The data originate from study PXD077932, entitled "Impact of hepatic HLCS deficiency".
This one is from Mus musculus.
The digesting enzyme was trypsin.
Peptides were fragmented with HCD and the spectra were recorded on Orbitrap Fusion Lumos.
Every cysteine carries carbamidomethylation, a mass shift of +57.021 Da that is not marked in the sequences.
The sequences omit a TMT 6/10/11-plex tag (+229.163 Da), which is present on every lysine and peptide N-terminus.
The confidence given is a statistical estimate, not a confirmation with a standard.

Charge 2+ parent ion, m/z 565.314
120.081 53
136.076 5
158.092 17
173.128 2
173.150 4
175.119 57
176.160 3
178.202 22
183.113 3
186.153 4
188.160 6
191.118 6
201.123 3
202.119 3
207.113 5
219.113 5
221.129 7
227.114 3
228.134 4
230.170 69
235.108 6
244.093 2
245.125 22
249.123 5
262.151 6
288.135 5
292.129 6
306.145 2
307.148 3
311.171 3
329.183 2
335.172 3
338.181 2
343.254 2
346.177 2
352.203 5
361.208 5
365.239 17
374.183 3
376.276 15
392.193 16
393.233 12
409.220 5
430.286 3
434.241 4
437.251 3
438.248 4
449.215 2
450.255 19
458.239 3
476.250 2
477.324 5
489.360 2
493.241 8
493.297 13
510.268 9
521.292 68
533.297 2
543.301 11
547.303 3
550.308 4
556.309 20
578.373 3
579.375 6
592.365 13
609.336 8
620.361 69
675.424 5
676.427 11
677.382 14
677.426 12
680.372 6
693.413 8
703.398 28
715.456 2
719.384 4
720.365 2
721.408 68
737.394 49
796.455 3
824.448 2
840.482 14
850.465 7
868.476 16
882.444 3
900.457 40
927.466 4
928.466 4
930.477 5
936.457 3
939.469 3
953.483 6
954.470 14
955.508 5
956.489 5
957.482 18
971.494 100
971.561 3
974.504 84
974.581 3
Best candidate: YGAVTFSR (high, 99%)
Modifications: only the fixed ones
Explained intensity: 59%
Backbone bonds with an ion: 7 of 7
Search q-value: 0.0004
Precursor neutral mass: 1128.613 Da
Labelled peaks:
mz,ion
120.081,F immonium
136.076,Y immonium
158.092,y1-NH3+
173.128,internal VT-CO
175.119,y1+
183.113,internal VT-H2O
201.123,internal VT
207.113,internal FS-CO
221.129,internal TF-CO
228.134,internal GAV
230.170,whole tag
235.108,internal FS
245.125,y2-NH3+
249.123,internal TF
262.151,y2+
329.183,internal GAVT
365.239,a1+
392.193,y3-NH3+
393.233,b1+
409.220,y3+
450.255,b2+
493.241,y4-NH3+
493.297,a3+
510.268,y4+
521.292,b3+
556.309,precursor-H2O++
592.365,a4+
609.336,y5+
620.361,b4+
680.372,y6+
693.413,a5+
703.398,b5-H2O+
719.384,y7-H2O+
720.365,y7-NH3+
721.408,b5+
737.394,y7+
840.482,a6+
850.465,b6-H2O+
868.476,b6+
955.508,b7+